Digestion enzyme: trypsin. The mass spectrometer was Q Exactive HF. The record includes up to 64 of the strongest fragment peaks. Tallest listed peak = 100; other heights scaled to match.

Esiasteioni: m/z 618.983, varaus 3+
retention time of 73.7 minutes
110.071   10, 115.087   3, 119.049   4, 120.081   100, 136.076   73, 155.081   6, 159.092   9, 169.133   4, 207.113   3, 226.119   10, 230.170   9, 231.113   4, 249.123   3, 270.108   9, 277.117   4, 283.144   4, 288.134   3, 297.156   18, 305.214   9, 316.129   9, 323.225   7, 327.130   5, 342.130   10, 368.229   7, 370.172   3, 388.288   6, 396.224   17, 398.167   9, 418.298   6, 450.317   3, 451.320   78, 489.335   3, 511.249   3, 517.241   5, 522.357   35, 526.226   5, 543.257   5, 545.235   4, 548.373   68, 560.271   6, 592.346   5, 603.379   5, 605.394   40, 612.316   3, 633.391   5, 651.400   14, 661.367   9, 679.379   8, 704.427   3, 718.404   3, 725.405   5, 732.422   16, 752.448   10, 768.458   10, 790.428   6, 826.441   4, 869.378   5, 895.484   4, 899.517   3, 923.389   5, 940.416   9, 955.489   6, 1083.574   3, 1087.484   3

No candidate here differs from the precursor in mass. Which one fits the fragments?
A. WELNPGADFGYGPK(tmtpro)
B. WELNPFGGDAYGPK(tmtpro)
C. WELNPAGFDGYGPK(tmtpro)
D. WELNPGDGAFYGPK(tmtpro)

Answer: D

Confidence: 0.99
Explained peaks: [(120.081, "F immonium"), (136.076, "Y immonium"), (155.081, "internal PG"), (159.092, "W immonium"), (270.108, "internal PGD"), (288.134, "a2"), (305.214, "whole tag"), (316.129, "b2"), (327.130, "internal PGDG"), (398.167, "internal PGDGA"), (451.320, "y1"), (526.226, "b4-NH3"), (543.257, "b4"), (545.235, "internal PGDGAF"), (548.373, "y2"), (605.394, "y3"), (768.458, "y4"), (869.378, "b8"), (923.389, "b9-NH3"), (940.416, "b9"), (1087.484, "b10")]